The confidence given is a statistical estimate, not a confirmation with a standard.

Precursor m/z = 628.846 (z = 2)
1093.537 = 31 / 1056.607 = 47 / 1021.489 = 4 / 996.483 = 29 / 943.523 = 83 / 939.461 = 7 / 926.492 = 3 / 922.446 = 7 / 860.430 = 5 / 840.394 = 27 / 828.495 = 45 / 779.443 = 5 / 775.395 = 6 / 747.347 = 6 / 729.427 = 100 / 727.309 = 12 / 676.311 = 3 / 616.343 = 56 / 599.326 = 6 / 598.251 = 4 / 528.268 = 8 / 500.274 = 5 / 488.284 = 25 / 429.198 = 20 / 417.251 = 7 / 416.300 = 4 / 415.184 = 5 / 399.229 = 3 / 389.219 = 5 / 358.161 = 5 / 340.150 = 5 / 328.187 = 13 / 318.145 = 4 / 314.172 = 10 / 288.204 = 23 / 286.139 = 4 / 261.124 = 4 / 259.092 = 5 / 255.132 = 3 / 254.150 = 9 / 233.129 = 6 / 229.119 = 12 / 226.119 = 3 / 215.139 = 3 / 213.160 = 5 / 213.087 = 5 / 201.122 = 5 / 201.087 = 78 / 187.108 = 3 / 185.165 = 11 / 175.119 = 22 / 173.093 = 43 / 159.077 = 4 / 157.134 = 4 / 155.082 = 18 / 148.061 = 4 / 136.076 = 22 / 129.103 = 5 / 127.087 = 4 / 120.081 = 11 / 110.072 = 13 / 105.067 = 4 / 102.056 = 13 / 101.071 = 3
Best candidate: AELDVLQAEIR (0.99)
Matched intensity: 68%; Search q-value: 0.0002; Species: Enterobacter cloacae
Identified fragments: 175.119 = y1+ | 288.204 = y2+ | 417.251 = y3+ | 488.284 = y4+ | 616.343 = y5+ | 729.427 = y6+ | 828.495 = y7+ | 943.523 = y8+ | 1056.607 = y9+ | 201.087 = b2+ | 314.172 = b3+ | 429.198 = b4+ | 528.268 = b5+ | 926.492 = y8-NH3+ | 173.093 = a2+ | 500.274 = a5+ | 185.165 = internal VL-CO | 201.122 = internal LD-CO | 213.160 = internal VL | 229.119 = internal LD | 328.187 = internal LDV | 340.150 = internal ELD-H2O | 358.161 = internal ELD | 101.071 = imm Q | 102.056 = imm E

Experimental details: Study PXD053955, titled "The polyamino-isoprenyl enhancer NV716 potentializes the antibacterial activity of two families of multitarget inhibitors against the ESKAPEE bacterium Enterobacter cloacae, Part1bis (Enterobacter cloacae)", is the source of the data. organism=Enterobacter cloacae. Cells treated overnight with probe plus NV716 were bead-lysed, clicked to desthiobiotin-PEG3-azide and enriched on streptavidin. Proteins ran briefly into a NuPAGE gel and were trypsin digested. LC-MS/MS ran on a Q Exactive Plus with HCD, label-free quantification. Proteolytic enzyme: trypsin. The measurements were made on Q Exactive Plus. Fragment peaks have been charge-reduced to 1+ wherever their charge could be determined.